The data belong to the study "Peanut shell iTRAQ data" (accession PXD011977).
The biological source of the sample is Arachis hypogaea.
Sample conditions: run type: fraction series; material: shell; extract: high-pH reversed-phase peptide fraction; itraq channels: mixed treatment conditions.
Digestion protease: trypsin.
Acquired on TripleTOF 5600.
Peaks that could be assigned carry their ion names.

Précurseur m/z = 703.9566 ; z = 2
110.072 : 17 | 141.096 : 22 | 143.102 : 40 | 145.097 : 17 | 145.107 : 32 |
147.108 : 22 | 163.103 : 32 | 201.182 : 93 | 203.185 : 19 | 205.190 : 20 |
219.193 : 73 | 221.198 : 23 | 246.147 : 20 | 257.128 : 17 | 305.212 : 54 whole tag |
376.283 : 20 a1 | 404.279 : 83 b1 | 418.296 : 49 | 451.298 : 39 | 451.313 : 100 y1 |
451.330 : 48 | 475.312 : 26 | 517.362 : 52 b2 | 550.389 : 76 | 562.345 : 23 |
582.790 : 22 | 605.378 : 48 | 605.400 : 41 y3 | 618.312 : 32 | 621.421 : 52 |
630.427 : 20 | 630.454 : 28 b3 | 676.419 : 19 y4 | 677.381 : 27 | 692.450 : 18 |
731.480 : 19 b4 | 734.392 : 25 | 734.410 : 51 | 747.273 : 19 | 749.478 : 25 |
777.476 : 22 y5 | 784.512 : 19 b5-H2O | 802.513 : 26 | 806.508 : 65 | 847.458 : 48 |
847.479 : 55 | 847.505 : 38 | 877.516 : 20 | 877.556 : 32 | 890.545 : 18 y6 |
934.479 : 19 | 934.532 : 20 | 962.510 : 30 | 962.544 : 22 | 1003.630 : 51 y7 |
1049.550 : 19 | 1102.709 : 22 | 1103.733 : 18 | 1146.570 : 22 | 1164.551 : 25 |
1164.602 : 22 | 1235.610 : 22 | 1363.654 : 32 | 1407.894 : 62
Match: (+304.21)-VLITAPGK(+304.21) (almost certain, 99%)
PTMs: an iTRAQ 8-plex tag on the N-terminus and an iTRAQ 8-plex tag on K8
Elemental formula: C51[13C]14H115N15[15N]2O16
Precursor mass error: -9.3 ppm
Share of listed intensity explained: 24%
Cleavages seen: 6 of 7
Order taken from the database: P6-G7